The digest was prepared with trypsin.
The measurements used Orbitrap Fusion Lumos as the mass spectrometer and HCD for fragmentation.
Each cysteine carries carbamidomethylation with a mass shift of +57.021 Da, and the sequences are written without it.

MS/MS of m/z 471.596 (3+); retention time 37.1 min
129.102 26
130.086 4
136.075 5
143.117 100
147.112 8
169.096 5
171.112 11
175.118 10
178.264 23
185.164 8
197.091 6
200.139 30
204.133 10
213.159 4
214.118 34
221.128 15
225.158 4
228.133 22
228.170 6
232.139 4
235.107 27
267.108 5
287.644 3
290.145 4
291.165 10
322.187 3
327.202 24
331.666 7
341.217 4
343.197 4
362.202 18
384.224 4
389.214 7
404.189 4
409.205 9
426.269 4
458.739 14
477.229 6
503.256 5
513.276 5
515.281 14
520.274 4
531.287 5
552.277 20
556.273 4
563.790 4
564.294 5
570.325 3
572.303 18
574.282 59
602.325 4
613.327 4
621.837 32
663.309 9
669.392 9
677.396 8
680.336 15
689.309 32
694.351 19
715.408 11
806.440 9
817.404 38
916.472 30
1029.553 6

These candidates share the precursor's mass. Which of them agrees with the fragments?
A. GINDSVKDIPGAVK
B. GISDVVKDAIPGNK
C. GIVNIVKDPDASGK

Candidate C.

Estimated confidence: very high
Assignments:
  147.112 y1
  204.133 y2
  291.165 y3
  362.202 y4
  477.229 y5
  574.282 y6
  287.644 y6++
  689.309 y7
  817.404 y8
  409.205 y8++
  916.472 y9
  458.739 y9++
  1029.553 y10
  515.281 y10++
  572.303 y11++
  621.837 y12++
  171.112 b2
  384.224 b4
  129.102 y1-H2O
  130.086 y1-NH3
  556.273 y6-H2O
  563.790 y11-NH3++
  613.327 y12-NH3++
  143.117 a2
  185.164 internal IV-CO
  200.139 internal NI-CO
  213.159 internal IV
  214.118 internal VN
  228.133 internal NI
  228.170 internal VK
  327.202 internal IVN
  343.197 internal VKD
  426.269 internal VNIV
  564.294 y11-NH3++ iso1